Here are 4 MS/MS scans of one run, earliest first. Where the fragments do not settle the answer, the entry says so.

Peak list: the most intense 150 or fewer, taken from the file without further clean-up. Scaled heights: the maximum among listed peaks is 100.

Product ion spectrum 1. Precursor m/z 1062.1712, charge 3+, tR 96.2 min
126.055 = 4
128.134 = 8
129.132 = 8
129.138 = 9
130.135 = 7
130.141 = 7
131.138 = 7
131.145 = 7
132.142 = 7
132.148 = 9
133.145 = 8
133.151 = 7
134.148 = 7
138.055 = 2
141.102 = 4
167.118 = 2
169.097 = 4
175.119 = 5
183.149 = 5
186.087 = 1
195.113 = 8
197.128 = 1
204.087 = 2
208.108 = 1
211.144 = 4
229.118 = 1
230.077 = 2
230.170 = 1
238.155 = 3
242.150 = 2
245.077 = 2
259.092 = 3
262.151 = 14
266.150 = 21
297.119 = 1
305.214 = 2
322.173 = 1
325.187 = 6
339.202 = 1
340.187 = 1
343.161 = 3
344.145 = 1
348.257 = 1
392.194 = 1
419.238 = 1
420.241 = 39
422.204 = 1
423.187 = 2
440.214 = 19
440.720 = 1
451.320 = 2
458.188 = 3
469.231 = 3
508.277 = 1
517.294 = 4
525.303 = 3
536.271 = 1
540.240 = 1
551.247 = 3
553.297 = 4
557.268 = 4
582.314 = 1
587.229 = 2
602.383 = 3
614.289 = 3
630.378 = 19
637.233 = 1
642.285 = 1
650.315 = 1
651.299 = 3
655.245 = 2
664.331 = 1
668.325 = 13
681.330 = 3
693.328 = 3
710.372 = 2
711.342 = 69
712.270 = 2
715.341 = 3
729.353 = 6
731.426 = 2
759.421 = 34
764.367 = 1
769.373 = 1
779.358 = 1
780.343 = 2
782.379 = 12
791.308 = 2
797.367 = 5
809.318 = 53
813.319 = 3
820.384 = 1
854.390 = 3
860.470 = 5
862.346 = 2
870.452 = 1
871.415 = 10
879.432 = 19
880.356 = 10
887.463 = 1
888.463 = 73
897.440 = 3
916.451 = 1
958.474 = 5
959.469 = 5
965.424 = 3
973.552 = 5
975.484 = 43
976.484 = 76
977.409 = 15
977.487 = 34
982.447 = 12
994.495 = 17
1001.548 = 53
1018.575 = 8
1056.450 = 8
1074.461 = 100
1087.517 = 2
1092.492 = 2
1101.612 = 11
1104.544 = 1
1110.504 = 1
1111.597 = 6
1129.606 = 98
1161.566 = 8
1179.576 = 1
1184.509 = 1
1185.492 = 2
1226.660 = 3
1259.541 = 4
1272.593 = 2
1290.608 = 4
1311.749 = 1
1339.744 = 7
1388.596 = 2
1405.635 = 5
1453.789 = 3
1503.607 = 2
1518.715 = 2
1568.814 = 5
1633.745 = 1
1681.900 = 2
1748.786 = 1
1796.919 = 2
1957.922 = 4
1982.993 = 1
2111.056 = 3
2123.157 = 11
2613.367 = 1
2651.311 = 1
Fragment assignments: 175.12 y1 +R, 262.15 y2 +S, 655.25 y5 +S[Phospho]PE, 712.27 y6 +G, 809.32 y7 +P, 880.36 y8 +A, 977.41 y9 +P, 1074.46 y10 +P, 1259.54 y12 +GQ, 1388.60 y13 +E, 1503.61 y14 +D, 1092.49 y20²⁺, 420.24 b1 +[TMTpro]-D, 517.29 b2 +P, 630.38 b3 +L, 759.42 b4 +E, 888.46 b5 +E, 1001.55 b6 +I, 1129.61 b7 +Q, 1226.66 b8 +P, 1339.74 b9 +L, 1453.79 b10 +N, 1568.81 b11 +D, 1681.90 b12 +L, 1796.92 b13 +D, 1982.99 b15 +EG, 2111.06 b16 +Q, 557.27 y5-H3PO4, 637.23 y5-H2O, 614.29 y6-H3PO4, 711.34 y7-H3PO4, 791.31 y7-H2O, 782.38 y8-H3PO4, 862.35 y8-H2O, 879.43 y9-H3PO4, 976.48 y10-H3PO4, 1056.45 y10-H2O, 1104.54 y11-H3PO4, 1184.51 y11-H2O, 1185.49 y11-NH3, 1161.57 y12-H3PO4, 1290.61 y13-H3PO4, 1405.64 y14-H3PO4, 1518.72 y15-H3PO4, 1633.75 y16-H3PO4, 1957.92 y19-H3PO4, 870.45 b5-H2O, 1111.60 b7-H2O, 602.38 a3, 731.43 a4, 860.47 a5, 973.55 a6, 1101.61 a7, 1311.75 a9, 141.10 int(PA-CO), 167.12 int(PP-CO), 169.10 int(PA), 183.15 int(PL-CO), 186.09 int(GQ), 195.11 int(PP), 211.14 int(PL), 229.12 int(DL), 230.08 int(ND), 242.15 int(IQ), 245.08 int(DE), 259.09 int(EE), 266.15 int(PPA), 325.19 int(PLN), 339.20 int(IQP), 340.19 int(PLE), 343.16 int(LND), 344.15 int(DLD), 440.21 int(PLND), 458.19 int(NDLD), 469.23 int(PLEE), 553.30 int(PLNDL), 582.31 int(PLEEI), 668.33 int(PLNDLD), 710.37 int(PLEEIQ), 305.21 whole tag, 128.13 reporter, 129.13 reporter, 129.14 reporter, 130.14 reporter, 130.14 reporter, 131.14 reporter, 131.15 reporter, 132.14 reporter, 132.15 reporter, 133.15 reporter, 133.15 reporter, 134.15 reporter, 977.49 y10-H3PO4+i
Best hit: [TMTpro]-DPLEEIQPLNDLDEGQPPAPGS[Phospho]PESR, probability 85% / something unlisted, probability 15%
Modifications: a TMTpro tag on the N-terminus and phosphorylation on S22
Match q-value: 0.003
From protein: non-specific serine/threonine protein kinase (Mast3, A0A8I6A5R8)

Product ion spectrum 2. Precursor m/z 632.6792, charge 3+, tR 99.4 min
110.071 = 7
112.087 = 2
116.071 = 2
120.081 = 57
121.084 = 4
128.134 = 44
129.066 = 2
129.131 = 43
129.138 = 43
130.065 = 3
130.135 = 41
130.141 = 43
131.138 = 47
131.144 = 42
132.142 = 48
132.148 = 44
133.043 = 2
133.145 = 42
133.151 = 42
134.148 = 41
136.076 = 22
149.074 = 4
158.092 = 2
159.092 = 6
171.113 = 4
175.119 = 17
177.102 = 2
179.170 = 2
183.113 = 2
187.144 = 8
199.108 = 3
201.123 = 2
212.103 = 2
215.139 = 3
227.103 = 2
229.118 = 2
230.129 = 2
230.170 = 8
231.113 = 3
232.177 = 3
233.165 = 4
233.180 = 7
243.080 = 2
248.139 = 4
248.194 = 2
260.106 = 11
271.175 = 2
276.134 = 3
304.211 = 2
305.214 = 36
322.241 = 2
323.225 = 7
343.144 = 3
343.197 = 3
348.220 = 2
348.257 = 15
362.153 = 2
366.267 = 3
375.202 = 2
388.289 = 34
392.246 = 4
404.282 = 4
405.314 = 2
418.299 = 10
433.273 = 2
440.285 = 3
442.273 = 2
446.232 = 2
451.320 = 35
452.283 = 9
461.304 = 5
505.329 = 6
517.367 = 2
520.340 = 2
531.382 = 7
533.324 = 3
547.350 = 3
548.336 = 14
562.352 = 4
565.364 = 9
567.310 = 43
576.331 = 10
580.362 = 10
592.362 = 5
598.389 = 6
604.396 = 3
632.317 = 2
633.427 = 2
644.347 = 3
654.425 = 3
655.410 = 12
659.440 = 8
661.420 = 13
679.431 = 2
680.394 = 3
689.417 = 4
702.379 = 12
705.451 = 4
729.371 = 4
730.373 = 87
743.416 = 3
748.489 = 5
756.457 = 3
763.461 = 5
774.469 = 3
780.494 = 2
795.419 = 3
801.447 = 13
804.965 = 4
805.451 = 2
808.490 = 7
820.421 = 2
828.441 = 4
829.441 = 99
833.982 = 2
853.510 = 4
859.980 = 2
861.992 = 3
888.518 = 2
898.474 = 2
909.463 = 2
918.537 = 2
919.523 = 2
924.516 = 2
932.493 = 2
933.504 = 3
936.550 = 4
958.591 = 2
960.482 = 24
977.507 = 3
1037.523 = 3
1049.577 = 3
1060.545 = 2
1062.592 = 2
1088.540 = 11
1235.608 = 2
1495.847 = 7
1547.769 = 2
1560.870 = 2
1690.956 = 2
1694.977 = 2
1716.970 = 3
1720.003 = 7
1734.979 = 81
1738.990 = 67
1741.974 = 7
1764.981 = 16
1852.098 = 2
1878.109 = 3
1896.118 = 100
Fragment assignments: 451.32 y1 +K[TMTpro], 548.34 y2 +N[Ammonia-loss], 661.42 y3 +L, 808.49 y4 +F, 936.55 y5 +Q, 452.28 b1 +[TMTpro]-F, 567.31 b2 +D, 730.37 b3 +Y, 829.44 b4 +V, 960.48 b5 +M, 1088.54 b6 +Q, 1235.61 b7 +F, 919.52 y5-NH3, 702.38 a3, 801.45 a4, 932.49 a5, 1060.55 a6, 120.08 immonium F, 136.08 immonium Y, 305.21 whole tag, 128.13 reporter, 129.13 reporter, 129.14 reporter, 130.14 reporter, 130.14 reporter, 131.14 reporter, 131.14 reporter, 132.14 reporter, 132.15 reporter, 133.15 reporter, 133.15 reporter, 134.15 reporter, 121.08 immonium F+i
Best hit: [TMTpro]-FDYVMQFLN[Ammonia-loss]K[TMTpro], probability 45% / something unlisted, probability 55%

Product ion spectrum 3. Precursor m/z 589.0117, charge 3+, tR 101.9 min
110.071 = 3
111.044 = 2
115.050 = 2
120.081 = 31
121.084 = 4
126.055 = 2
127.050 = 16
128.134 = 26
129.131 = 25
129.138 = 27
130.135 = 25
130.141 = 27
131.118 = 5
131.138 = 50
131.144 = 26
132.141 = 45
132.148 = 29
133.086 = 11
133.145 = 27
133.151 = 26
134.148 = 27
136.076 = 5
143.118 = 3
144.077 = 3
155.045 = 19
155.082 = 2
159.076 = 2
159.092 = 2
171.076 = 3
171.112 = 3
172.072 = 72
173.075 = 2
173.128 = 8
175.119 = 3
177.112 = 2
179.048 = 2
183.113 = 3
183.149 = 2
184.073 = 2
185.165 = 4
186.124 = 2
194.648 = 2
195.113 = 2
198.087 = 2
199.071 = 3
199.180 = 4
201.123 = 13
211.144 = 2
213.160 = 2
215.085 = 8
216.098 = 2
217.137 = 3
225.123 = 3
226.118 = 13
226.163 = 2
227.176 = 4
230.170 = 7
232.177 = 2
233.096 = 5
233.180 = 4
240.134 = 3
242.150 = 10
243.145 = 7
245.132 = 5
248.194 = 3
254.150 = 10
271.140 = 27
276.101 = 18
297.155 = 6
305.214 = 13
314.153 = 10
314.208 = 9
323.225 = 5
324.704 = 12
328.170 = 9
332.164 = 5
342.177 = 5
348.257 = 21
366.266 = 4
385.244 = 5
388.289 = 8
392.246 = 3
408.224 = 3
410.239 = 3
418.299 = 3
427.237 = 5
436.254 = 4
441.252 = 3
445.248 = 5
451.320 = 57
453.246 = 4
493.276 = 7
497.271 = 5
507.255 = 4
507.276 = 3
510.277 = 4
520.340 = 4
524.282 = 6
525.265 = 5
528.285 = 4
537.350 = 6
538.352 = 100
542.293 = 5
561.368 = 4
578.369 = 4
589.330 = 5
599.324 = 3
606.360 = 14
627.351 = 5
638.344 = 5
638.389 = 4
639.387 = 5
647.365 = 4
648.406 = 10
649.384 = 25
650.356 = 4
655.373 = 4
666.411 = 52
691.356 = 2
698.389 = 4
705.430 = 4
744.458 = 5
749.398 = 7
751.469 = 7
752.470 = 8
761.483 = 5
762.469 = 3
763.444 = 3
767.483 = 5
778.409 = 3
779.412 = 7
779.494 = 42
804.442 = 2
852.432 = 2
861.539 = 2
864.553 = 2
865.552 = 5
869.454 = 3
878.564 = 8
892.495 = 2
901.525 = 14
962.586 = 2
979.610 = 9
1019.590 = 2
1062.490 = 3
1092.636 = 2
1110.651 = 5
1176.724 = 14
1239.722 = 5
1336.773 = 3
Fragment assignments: 451.32 y1 +K[TMTpro], 226.16 y1²⁺, 538.35 y2 +S, 666.41 y3 +Q, 779.49 y4 +L, 878.56 y5 +V, 979.61 y6 +T, 1110.65 y7 +M, 172.07 b2 +GN, 271.14 b3 +V, 342.18 b4 +A, 542.29 b6 +SL, 655.37 b7 +I, 520.34 y2-H2O, 648.41 y3-H2O, 649.38 y3-NH3, 324.70 y3-H2O²⁺, 761.48 y4-H2O, 762.47 y4-NH3, 861.54 y5-NH3, 962.59 y6-NH3, 1092.64 y7-H2O, 155.05 b2-NH3, 524.28 b6-H2O, 525.27 b6-NH3, 869.45 b9-H2O, 144.08 a2, 243.15 a3, 143.12 int(VA-CO), 159.08 int(AS), 171.11 int(VA), 173.13 int(SL-CO), 183.11 int(SL-H2O), 185.17 int(VL-CO), 198.09 int(QS-H2O), 199.18 int(LI-CO), 201.12 int(SL), 213.16 int(VL), 215.09 int(MT-H2O), 216.10 int(QS), 217.14 int(IM-CO), 227.18 int(LI), 233.10 int(MT), 242.15 int(LQ), 245.13 int(IM), 314.15 int(MTV-H2O), 314.21 int(SLI), 332.16 int(MTV), 385.24 int(ASLI), 445.25 int(SLIM), 305.21 whole tag, 128.13 reporter, 129.13 reporter, 129.14 reporter, 130.14 reporter, 130.14 reporter, 131.14 reporter, 131.14 reporter, 132.14 reporter, 132.15 reporter, 133.15 reporter, 133.15 reporter, 134.15 reporter, 173.08 b2+i
Best hit: GNVASLIMTVLQSK[TMTpro], probability 99%
Modifications: a TMTpro tag on K14
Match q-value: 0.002

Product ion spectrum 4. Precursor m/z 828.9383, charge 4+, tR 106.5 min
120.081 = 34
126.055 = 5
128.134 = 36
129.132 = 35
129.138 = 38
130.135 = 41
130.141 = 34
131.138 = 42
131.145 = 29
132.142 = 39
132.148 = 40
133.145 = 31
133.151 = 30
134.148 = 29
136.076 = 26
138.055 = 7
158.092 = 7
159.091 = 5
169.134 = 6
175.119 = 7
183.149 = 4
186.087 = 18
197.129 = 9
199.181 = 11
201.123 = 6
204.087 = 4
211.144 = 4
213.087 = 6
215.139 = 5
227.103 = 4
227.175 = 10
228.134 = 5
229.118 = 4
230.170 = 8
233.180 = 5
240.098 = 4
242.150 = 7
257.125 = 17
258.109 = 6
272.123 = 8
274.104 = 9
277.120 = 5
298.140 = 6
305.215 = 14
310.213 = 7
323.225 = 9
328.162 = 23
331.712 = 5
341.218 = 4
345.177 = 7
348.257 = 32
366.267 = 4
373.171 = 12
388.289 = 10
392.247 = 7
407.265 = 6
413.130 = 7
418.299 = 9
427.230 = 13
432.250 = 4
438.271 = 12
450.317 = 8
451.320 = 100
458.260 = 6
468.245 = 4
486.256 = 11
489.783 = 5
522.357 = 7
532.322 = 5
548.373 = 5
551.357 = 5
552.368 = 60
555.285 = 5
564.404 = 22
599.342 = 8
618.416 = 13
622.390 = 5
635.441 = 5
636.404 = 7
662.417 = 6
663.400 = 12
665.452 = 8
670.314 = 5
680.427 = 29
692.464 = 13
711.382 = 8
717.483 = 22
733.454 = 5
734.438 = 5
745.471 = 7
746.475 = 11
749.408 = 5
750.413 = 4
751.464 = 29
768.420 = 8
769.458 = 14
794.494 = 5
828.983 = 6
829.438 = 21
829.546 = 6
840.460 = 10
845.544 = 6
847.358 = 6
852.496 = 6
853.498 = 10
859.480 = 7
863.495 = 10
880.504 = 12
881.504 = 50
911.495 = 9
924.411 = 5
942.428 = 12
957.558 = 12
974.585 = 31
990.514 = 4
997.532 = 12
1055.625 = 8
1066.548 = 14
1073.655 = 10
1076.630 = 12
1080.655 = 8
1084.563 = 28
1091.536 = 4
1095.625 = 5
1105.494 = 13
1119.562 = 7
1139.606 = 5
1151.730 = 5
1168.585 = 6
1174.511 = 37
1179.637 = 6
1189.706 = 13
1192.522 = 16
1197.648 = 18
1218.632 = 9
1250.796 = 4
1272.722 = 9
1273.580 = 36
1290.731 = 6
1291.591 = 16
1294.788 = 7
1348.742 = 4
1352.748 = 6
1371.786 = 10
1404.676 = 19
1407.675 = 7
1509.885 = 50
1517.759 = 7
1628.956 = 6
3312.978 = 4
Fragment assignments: 451.32 y1 +K[TMTpro], 552.37 y2 +T, 680.43 y3 +Q, 751.46 y4 +A, 997.53 y6 +DM, 1084.56 y7 +S, 1197.65 y8 +I, 186.09 b2 +NA, 257.13 b3 +A, 328.16 b4 +A, 427.23 b5 +V, 555.29 b6 +Q, 670.31 b7 +D, 942.43 b10 +GSQ, 1105.49 b11 +Y, 1192.52 b12 +S, 1291.59 b13 +V, 1404.68 b14 +L, 1517.76 b15 +L, 662.42 y3-H2O, 663.40 y3-NH3, 331.71 y3-H2O²⁺, 733.45 y4-H2O, 734.44 y4-NH3, 1066.55 y7-H2O, 1179.64 y8-H2O, 1095.63 y18-H2O²⁺, 240.10 b3-NH3, 924.41 b10-H2O, 1174.51 b12-H2O, 1273.58 b13-H2O, 158.09 a2, 197.13 int(IT-H2O), 199.18 int(LL-CO), 201.12 int(IS), 215.14 int(IT), 227.18 int(LL), 228.13 int(VQ), 242.15 int(AAV), 272.12 int(DGV), 274.10 int(TDG), 373.17 int(TDGV), 136.08 immonium Y, 305.22 whole tag, 128.13 reporter, 129.13 reporter, 129.14 reporter, 130.14 reporter, 130.14 reporter, 131.14 reporter, 131.15 reporter, 132.14 reporter, 132.15 reporter, 133.15 reporter, 133.15 reporter, 134.15 reporter
Best hit: NAAAVQDGSQYSVLLIITDGVISDMAQTK[TMTpro], probability 99%
Modifications: a TMTpro tag on K29
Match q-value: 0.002
From protein: Copine-5 (Cpne5, A0A8I6A0U5)

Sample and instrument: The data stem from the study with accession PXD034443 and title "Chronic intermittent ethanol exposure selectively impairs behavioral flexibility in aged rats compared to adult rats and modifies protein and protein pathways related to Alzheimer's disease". Sample organism: Rattus norvegicus. Recorded for this sample: material: hippocampus; time: aged (70 weeks old at start); tmt mix: ethanol gavage and water gavage rats; fraction: 2. Proteolysis was carried out with trypsin. Mass spectrometer used: Q Exactive HF.